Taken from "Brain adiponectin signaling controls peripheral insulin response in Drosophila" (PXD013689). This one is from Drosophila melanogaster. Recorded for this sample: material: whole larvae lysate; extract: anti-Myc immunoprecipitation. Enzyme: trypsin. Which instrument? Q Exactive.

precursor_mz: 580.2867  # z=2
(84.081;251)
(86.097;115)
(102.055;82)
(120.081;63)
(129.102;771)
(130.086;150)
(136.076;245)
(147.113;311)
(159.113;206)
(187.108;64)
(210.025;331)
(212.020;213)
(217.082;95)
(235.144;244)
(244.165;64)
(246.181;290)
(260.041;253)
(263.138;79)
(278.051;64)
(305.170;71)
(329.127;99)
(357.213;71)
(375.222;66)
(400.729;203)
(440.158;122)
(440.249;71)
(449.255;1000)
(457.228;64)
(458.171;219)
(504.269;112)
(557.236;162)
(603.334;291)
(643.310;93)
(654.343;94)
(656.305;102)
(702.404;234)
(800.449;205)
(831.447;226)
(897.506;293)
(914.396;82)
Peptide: C(+39.99)GKEVVEEVK
Match confidence: 0.70
Measured neutral mass: 1158.559 Da
Peak labels: Imm-K-NH3 = 84.081, Imm-E = 102.055, y1-H2O = 129.102, y1-NH3 = 130.086, y1 = 147.113, y2 = 246.181, b3 = 329.127, y3-H2O = 357.213, y3 = 375.222, b4-H2O = 440.158, int. EVVE = 457.228, b4 = 458.171, y4 = 504.269, b5 = 557.236, y5 = 603.334, b6 = 656.305, y6 = 702.404, y7 = 831.447, b8 = 914.396